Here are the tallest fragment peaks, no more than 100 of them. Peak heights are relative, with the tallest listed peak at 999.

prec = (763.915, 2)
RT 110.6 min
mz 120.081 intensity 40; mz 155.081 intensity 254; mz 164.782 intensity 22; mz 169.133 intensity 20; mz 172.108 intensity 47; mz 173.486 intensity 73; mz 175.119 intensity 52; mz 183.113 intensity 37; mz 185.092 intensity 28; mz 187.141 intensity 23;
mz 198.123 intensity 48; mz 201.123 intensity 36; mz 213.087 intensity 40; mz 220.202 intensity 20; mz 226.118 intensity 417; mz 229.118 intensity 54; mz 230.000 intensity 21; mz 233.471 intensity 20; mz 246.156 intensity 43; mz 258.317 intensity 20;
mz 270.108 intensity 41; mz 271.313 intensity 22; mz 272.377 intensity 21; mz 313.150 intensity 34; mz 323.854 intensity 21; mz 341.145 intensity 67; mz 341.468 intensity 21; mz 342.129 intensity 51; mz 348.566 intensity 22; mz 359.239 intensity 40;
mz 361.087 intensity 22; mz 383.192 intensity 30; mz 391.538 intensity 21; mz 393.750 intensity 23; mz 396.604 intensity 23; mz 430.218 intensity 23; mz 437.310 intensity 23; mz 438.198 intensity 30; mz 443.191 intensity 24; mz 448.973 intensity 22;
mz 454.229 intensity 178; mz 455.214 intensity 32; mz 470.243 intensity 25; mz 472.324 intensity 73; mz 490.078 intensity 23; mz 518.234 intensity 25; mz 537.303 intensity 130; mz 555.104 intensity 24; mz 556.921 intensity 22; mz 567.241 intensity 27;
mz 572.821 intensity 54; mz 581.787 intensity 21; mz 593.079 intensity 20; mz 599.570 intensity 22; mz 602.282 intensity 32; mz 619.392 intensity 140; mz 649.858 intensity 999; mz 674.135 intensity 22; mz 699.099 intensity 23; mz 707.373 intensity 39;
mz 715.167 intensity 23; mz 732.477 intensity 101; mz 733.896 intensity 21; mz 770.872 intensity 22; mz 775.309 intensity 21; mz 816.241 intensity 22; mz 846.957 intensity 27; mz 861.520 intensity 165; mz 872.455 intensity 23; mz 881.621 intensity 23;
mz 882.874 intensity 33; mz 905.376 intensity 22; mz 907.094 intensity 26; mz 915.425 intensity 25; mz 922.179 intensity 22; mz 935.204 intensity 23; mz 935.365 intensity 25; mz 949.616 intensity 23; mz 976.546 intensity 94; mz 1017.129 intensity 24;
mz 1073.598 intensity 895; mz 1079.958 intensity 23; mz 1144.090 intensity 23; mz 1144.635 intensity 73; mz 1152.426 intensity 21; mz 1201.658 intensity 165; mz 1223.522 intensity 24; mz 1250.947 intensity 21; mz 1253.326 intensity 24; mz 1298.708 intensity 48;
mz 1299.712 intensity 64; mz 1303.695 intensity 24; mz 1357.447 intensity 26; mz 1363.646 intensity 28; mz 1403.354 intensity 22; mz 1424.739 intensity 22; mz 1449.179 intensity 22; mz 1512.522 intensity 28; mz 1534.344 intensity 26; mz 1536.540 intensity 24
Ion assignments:
  120.081 imm(F)
  155.081 int PG
  175.119 y1
  185.092 int DP-CO
  201.123 a2
  213.087 int DP
  226.118 int PGA
  229.118 b2
  246.156 y2
  270.108 int DPG
  341.145 int DPGA
  342.129 int PDE
  359.239 y3
  383.192 b4
  438.198 int PGAPD
  454.229 b5
  455.214 int PDEL
  472.324 y4
  537.303 y9 2+
  567.241 int PGAPDE
  572.821 y10 2+
  602.282 int PDELF
  619.392 y5
  649.858 y12 2+
  707.373 y13 2+
  732.477 y6
  861.520 y7
  976.546 y8
  1073.598 y9
  1144.635 y10
  1201.658 y11
  1298.708 y12
  1299.712 y12 iso1
Peptide call: LDPGAPDELFILAR
Assignment confidence: confident
Modifications: none; Molecular formula: C70H111N17O21; Monoisotopic mass: 1525.8140 Da; Cleavages seen: 13 of 13; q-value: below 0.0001; Protein: Uncharacterized protein (CHLRE_08g358549v5, A0A2K3DG74); Residues: 34-47; Organism: Chlamydomonas reinhardtii; Neutral mass: 1525.815 Da; Order not shown by the fragments: none

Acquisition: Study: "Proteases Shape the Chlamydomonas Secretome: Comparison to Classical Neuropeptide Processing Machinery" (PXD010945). Sample origin: Chlamydomonas reinhardtii. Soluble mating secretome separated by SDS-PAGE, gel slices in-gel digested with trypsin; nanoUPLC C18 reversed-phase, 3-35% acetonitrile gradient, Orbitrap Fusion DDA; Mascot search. Protease for the digest: trypsin. Instrument used: Orbitrap Fusion.